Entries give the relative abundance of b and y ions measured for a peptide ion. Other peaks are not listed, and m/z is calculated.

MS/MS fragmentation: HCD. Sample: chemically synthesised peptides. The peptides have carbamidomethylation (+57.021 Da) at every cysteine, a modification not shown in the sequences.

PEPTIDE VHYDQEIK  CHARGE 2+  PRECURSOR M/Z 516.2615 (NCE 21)
147.1128 110 y1
237.1346 929 b2
260.1969 250 y2
386.6667 10 b6++
400.1979 90 b3
466.7273 999 y7++
515.2249 80 b4
517.2980 90 y4
632.3250 90 y5
643.2834 10 b5
772.3260 200 b6
795.3883 949 y6
885.4101 90 b7
932.4472 20 y7

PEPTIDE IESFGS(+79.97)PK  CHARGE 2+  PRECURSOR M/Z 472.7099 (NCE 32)
147.1128 799 y1
243.1339 749 b2
244.1656 799 y2
330.1660 110 b3
411.1639 80 y3
468.1854 170 y4
615.2538 170 y5
702.2858 999 y6
831.3284 380 y7

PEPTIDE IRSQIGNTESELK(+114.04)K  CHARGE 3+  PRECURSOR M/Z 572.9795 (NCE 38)
147.1128 160 y1
243.1452 100 b4++
270.1924 90 b2
299.6872 10 b5++
328.1979 10 b6++
357.2245 100 b3
385.2194 10 b7++
389.2507 619 y2
435.7432 120 b8++
485.2831 999 b4
502.3347 400 y3
598.3671 410 b5
631.3774 140 y4
655.3886 509 b6
718.4094 689 y5
769.4315 579 b7
802.4235 30 y13++
847.4520 180 y6
870.4792 100 b8
948.4996 70 y7
999.5218 60 b9
1062.5426 20 y8
1119.5641 20 y9
1215.5964 30 b11

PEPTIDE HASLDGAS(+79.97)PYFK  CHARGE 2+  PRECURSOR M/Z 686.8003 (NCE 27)
147.1128 210 y1
209.1033 999 b2
294.1812 240 y2
296.1353 110 b3
409.2194 70 b4
524.2463 230 b5
554.2973 559 y4
849.3542 150 y7
964.3812 120 y8
1077.4652 50 y9
1079.4193 60 b10
1164.4973 480 y10
1226.4878 50 b11
1235.5344 210 y11

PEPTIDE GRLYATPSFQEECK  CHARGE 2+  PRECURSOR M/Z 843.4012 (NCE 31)
147.1128 210 y1
214.1299 100 b2
307.1435 999 y2
327.2139 40 b3
423.7271 20 b8++
436.1860 240 y3
490.2773 100 b4
497.2613 40 b9++
561.3143 240 b5
565.2286 220 y4
625.8118 110 b11++
662.3621 709 b6
690.3331 80 b12++
693.2872 120 y5
770.3484 20 b13++
840.3557 80 y6
846.4468 210 b8
927.3876 40 y7
993.5153 290 b9
1024.4404 539 y8
1121.5739 330 b10
1125.4882 140 y9
1196.5253 90 y10
1250.6165 380 b11
1359.5885 30 y11
1379.6591 579 b12
1472.6726 60 y12
1539.6897 110 b13

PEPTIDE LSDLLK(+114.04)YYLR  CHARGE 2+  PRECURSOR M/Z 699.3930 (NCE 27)
175.1190 190 y1
201.1234 140 b2
288.2030 160 y2
316.1503 480 b3
429.2344 350 b4
451.2664 240 y3
485.2794 80 y6++
541.8215 170 y7++
542.3184 250 b5
555.7951 60 b8++
599.3350 210 y8++
614.3297 719 y4
642.8510 310 y9++
784.4564 220 b6
856.4676 999 y5
947.5197 80 b7
969.5516 709 y6
1082.6357 240 y7
1110.5830 230 b8
1197.6626 210 y8
1223.6670 60 b9
1284.6947 120 y9